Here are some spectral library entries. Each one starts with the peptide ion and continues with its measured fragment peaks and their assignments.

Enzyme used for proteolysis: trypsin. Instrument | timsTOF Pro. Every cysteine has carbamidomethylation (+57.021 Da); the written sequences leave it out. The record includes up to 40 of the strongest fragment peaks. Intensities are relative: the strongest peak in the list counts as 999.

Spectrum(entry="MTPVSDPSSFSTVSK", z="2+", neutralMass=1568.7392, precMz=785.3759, ions=[
    (381.173, 14),
    (399.186, 57, "int. PVSD"),
    (470.236, 17, "y9²⁺"),
    (515.238, 21),
    (521.290, 14, "y5"),
    (613.261, 13, "b6-H2O"),
    (631.280, 16, "b6"),
    (660.326, 18, "y13-H2O²⁺"),
    (668.361, 19, "y6"),
    (719.853, 56, "y14²⁺"),
    (720.355, 59, "y14²⁺ 13C"),
    (722.293, 10),
    (733.348, 15),
    (752.373, 22),
    (761.820, 13),
    (767.807, 14),
    (776.362, 32, "prec-H2O²⁺"),
    (776.810, 20),
    (791.326, 11),
    (843.430, 12),
    (939.475, 210, "y9"),
    (995.422, 12),
    (1054.501, 57, "y10"),
    (1141.534, 157, "y11"),
    (1240.598, 26, "y12"),
    (1337.654, 999, "y13"),
    (1351.604, 13),
    (1420.683, 14, "y14-H2O"),
    (1508.747, 16),
    (1509.524, 15),
    (1518.727, 11),
    (1524.649, 14),
    (1524.670, 12),
    (1525.719, 18),
    (1552.720, 43),
    (1568.719, 104),
    (1569.629, 71),
    (1571.777, 25),
    (1572.622, 37),
    (2357.187, 16)
])
Posterior probability: 99%